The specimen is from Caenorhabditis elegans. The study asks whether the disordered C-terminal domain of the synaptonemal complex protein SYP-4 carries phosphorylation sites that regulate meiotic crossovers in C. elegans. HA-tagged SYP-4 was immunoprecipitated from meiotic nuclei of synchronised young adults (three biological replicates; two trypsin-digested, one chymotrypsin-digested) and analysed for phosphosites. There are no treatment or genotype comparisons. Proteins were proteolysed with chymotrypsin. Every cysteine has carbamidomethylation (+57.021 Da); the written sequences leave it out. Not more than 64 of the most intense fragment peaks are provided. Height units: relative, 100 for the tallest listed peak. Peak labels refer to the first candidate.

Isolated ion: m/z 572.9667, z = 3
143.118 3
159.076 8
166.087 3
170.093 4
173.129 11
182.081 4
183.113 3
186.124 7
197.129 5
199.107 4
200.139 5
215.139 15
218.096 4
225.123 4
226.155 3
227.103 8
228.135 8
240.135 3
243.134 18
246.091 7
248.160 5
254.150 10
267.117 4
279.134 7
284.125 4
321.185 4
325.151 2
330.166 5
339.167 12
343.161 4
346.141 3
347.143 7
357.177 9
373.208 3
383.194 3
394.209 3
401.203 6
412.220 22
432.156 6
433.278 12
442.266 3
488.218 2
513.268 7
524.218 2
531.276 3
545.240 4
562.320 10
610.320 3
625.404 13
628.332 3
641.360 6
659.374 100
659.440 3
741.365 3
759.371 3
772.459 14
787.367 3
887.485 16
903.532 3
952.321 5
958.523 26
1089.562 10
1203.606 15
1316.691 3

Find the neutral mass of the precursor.
Neutral mass = 3 × (m/z − 1.00728) = 1715.878 Da.

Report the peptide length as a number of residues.
16 residues long.

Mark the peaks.
248.160 y2+ | 433.278 y4+ | 562.320 y5+ | 659.374 y6+ | 772.459 y7+ | 887.485 y8+ | 958.523 y9+ | 1089.562 y10+ | 1203.606 y11+ | 1316.691 y12+ | 159.076 b2+ | 401.203 b4+ | 628.332 b6+ | 759.371 b7+ | 641.360 y6-H2O+ | 321.185 y6-H2O++ | 254.150 b3-H2O+ | 383.194 b4-H2O+ | 610.320 b6-H2O+ | 741.365 b7-H2O+ | 373.208 a4+ | 186.124 GK internal | 199.107 PE-CO internal | 200.139 IN-CO internal | 215.139 IE-CO internal | 218.096 NM-CO internal | 225.123 IE-H2O internal | 227.103 PE internal | 228.135 IN internal | 243.134 IE internal | 246.091 NM internal | 284.125 PEG internal | 330.166 SIE internal | 339.167 EIN-H2O internal | 357.177 EIN internal | 412.220 PEGK internal | 432.156 NMAD internal | 488.218 EINM internal | 513.268 PEGKT internal

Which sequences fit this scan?
ASIEINMADIPEGKTK [very high]

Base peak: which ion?
For m/z 659.374, the assignment is y6+: the last 6 residues (PEGKTK), charge 1+.

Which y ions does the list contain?
y2, y4, y5, y6, y7, y8, y9, y10, y11 and y12.

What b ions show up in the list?
b2, b4, b6 and b7.

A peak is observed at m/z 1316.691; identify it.
m/z: 1316.691 | Ion: y12+ | Description: the last 12 residues (INMADIPEGKTK), charge 1+